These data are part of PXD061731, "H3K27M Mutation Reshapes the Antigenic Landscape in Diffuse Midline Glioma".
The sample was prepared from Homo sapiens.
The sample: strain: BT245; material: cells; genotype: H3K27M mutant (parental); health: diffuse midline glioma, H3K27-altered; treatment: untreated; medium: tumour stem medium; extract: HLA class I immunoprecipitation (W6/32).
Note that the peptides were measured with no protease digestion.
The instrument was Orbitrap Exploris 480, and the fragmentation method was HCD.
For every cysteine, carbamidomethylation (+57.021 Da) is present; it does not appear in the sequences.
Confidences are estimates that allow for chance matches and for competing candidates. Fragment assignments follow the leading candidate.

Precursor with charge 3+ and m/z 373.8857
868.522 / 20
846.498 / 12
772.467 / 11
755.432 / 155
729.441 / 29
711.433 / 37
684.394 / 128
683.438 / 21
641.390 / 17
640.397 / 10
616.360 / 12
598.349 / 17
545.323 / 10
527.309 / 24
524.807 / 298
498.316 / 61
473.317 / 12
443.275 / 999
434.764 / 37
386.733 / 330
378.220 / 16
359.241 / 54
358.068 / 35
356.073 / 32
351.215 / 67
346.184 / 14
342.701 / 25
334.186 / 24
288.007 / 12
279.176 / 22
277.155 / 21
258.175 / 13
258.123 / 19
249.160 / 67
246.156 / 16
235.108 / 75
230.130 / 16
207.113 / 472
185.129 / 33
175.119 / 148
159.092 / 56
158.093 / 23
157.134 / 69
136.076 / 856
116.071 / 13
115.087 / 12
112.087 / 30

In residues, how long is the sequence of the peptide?
It has 9 residues.

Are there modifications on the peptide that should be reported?
The answer is no.

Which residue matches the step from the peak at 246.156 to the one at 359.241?
Measured gap 113.085 versus residue mass 113.084: a match to leucine or isoleucine (L/I).

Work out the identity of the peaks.
175.119 (y1) | 246.156 (y2) | 359.241 (y3) | 258.175 (y4++) | 351.215 (y5++) | 386.733 (y6++) | 443.275 (y7++) | 524.807 (y8++) | 235.108 (b2) | 158.093 (y1-NH3) | 498.316 (y4-NH3) | 684.394 (y5-NH3) | 342.701 (y5-NH3++) | 755.432 (y6-NH3) | 378.220 (y6-NH3++) | 868.522 (y7-NH3) | 434.764 (y7-NH3++) | 207.113 (a2) | 157.134 (internal LA-CO) | 185.129 (internal LA) | 230.130 (internal AW-CO) | 249.160 (internal YL-CO) | 258.123 (internal AW) | 277.155 (internal YL) | 527.309 (internal LAWR) | 112.087 (R-NH3 immonium) | 136.076 (Y immonium) | 159.092 (W immonium)

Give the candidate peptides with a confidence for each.
AYLAWRLAR (very strong)